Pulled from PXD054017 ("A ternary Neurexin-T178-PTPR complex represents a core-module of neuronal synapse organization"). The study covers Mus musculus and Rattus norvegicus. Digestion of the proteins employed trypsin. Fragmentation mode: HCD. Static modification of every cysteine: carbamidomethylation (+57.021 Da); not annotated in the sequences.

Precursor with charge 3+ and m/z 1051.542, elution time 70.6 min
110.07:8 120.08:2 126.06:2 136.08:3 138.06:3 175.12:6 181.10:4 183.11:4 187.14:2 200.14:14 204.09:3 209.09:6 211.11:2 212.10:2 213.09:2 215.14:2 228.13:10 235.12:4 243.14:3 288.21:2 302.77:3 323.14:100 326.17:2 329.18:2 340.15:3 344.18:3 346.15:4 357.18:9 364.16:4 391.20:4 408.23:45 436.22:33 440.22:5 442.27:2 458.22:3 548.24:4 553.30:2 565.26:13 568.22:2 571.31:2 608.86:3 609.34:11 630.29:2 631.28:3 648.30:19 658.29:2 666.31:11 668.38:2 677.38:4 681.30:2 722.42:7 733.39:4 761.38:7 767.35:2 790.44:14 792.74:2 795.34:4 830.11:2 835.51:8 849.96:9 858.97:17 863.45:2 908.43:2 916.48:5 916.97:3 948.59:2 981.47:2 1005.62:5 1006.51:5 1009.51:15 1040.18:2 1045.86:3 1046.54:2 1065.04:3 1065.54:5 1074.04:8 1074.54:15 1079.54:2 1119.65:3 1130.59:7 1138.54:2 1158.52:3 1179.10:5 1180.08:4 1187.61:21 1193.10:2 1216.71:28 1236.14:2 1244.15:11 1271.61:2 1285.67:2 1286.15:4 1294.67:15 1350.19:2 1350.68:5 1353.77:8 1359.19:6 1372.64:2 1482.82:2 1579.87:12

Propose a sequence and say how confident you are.
[Gln->pyro-Glu]-QPNLETINLEWDHPEHPNGILIGYTLR
How sure: secure, 99%

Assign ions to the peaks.
H immonium (110.07), Y immonium (136.08), y_1 (175.12), a_2 (181.10), TI-CO internal (187.14), NL-CO internal (200.14), b_2 (209.09), PN internal (212.10), TI internal (215.14), NL internal (228.13), HP internal (235.12), LE internal (243.14), y_2 (288.21), b_3 (323.14), LET-H2O internal (326.17), TIN internal (329.18), LET internal (344.18), HPE-H2O internal (346.15), NLE internal (357.18), HPE internal (364.16), a_4 (408.23), b_4 (436.22), TINL internal (442.27), NLET internal (458.22), b_5-NH3 (548.24), b_5 (565.26), EWDH internal (568.22), y_11 2+ (608.86), y_5 (609.34), b_6-H2O (648.30), b_6 (666.31), y_12-H2O 2+ (668.38), y_12 2+ (677.38), y_6 (722.42), y_13-NH3 2+ (733.39), b_7-H2O (761.38), y_14 2+ (790.44), y_7 (835.51), y_15-H2O 2+ (849.96), y_15 2+ (858.97), y_16 2+ (916.48), y_8 (948.59), y_9 (1005.62), b_9 (1006.51), y_17 2+ (1009.51), parent-NH3 3+ (1045.86), y_18-H2O 2+ (1065.04), y_18-NH3 2+ (1065.54), y_18 2+ (1074.04), y_18 2+ 13C (1074.54), y_10 (1119.65), y_19 2+ (1130.59), y_20-NH3 2+ (1179.10), y_20 2+ (1187.61), y_11 (1216.71), y_21 2+ (1244.15), y_22-H2O 2+ (1285.67), y_22-NH3 2+ (1286.15), y_22 2+ (1294.67), y_23-H2O 2+ (1350.19), y_23-NH3 2+ (1350.68), y_12 (1353.77), y_23 2+ (1359.19), y_13 (1482.82), y_14 (1579.87)